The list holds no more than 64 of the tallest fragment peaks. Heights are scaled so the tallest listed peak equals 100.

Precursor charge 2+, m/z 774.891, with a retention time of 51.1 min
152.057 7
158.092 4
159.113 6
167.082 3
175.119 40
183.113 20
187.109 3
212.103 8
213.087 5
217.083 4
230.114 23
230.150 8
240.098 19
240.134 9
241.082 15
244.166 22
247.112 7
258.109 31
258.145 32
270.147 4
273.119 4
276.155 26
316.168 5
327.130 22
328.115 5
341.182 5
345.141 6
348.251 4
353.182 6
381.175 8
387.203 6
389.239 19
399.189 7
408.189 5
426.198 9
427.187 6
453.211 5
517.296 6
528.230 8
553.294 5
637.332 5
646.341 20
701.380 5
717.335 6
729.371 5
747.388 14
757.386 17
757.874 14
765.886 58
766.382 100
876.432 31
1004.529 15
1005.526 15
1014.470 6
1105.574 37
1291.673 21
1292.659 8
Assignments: {"y2 +EK": 276.155, "y3 +L": 389.239, "y4 +Q": 517.296, "y5 +E": 646.341, "y6 +T": 747.388, "y7 +E": 876.432, "y8 +K": 1004.529, "y9 +T": 1105.574, "y9(2+)": 553.294, "y11 +SV": 1291.673, "b2 +QE": 258.109, "b3 +S": 345.141, "y2-H2O": 258.145, "y6-H2O": 729.371, "y11-H2O(2+)": 637.332, "b2-H2O": 240.098, "b2-NH3": 241.082, "b3-H2O": 327.130, "b3-NH3": 328.115, "b4-H2O": 426.198, "b4-NH3": 427.187, "b5-NH3": 528.230, "b9-H2O": 1014.470, "a2": 230.114, "precursor-H2O(2+)": 765.886, "precursor-NH3(2+)": 766.382, "internal SV-CO": 159.113, "internal SV": 187.109, "internal ES": 217.083, "internal TK": 230.150, "y8+i": 1005.526}
Peptide candidates:
1. QESVTKETEQLEK (99%)
Mods: none | Theoretical neutral mass: 1547.7679 Da | Cleavages seen: 10 of 12 | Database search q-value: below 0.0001 | Species: Ruegeria pomeroyi

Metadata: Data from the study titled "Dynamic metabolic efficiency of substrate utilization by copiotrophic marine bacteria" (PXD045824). Organisms in this study: Alteromonas macleodii and Ruegeria pomeroyi DSS-3. The sample: strain: DSS-3; material: cells; medium: acetate. Cleavage enzyme: trypsin. The instrument used was Orbitrap Fusion.